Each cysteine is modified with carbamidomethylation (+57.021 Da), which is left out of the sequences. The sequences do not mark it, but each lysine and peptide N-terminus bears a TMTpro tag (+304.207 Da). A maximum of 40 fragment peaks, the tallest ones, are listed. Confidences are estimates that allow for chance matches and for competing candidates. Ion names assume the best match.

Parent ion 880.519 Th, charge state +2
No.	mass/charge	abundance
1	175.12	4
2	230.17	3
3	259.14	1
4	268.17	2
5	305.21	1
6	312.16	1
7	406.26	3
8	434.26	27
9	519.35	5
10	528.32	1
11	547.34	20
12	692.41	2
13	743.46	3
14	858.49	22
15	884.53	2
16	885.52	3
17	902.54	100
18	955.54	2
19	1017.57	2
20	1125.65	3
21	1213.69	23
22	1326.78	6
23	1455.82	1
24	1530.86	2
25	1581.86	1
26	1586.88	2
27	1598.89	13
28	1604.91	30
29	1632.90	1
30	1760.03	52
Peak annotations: 175.12 is y(1) +R, 692.41 is y(6), 902.54 is y(8) +PI, 1017.57 is y(9) +D, 1213.69 is y(11) +PV, 1326.78 is y(12) +I, 434.26 is b(1) +E, 547.34 is b(2) +I, 743.46 is b(4) +PV, 858.49 is b(5) +D, 955.54 is b(6) +P, 1125.65 is b(8) +IG, 259.14 is y(2)-17, 884.53 is y(8)-18, 885.52 is y(8)-17, 406.26 is a(1), 519.35 is a(2), 1760.03 is prec, 268.17 is internal-PIG, 312.16 is internal-PVD, 528.32 is internal-PIGIF, 305.21 is whole tag
Candidate: EIPVDPIGIFVTR (99%)
PTMs: only the fixed ones | Calculated mass: 1759.0205 Da | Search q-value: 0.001 | Protein match: Myosin-binding protein C, cardiac-type-like (LOC103067958, A0A9F2R9T7) | Residues: 148-160 | Taxon: Python bivittatus | Order not fixed by the main ion series: P3-V4, I9-T12

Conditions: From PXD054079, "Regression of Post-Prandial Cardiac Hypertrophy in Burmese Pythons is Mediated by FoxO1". In terms of species, the sample is from Python bivittatus. Experimental condition: material: heart ventricle tissue; mixed: pooled feeding timepoints (TMT multiplex). Peptides were generated by digestion with trypsin. Recorded on Q Exactive HF-X. Processing: isotope clusters collapsed and converted to charge 1; other peaks left as measured.